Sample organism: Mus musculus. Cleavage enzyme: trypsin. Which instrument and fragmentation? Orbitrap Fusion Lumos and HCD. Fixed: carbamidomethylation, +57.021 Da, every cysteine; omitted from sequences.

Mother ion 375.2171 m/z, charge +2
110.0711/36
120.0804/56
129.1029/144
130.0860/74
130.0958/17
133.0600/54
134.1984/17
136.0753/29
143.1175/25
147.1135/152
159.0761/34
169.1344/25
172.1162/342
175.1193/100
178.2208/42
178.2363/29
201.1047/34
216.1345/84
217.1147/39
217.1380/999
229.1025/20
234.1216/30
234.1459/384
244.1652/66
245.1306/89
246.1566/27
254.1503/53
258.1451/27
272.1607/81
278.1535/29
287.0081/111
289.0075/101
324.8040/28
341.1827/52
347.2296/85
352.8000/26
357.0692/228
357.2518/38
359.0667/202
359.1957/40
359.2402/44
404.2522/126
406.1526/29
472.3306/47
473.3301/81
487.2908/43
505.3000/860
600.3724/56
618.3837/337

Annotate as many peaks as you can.
y1 +K at 147.1135, y2 +S at 234.1459, y3 +L at 347.2296, y4 +G at 404.2522, y5 +T at 505.3000, y6 +I at 618.3837, b2 +MI at 245.1306, y1-H2O at 129.1029, y1-NH3 at 130.0860, y2-H2O at 216.1345, y5-H2O at 487.2908, y6-H2O at 600.3724, a2 at 217.1380, TG internal at 159.0761, ITG-H2O internal at 254.1503, GLS internal at 258.1451, ITG internal at 272.1607, TGLS internal at 359.1957

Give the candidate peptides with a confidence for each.
MITGLSK
Conf.: 99%

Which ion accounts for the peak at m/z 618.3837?
The ion y6 accounts for m/z 618.3837: the last 6 residues (ITGLSK), charge 1+.

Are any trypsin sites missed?
Missed cleavages: none.

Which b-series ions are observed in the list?
b2.

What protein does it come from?
DNA replication licensing factor MCM2 (Mcm2, P97310), residues 463 to 469.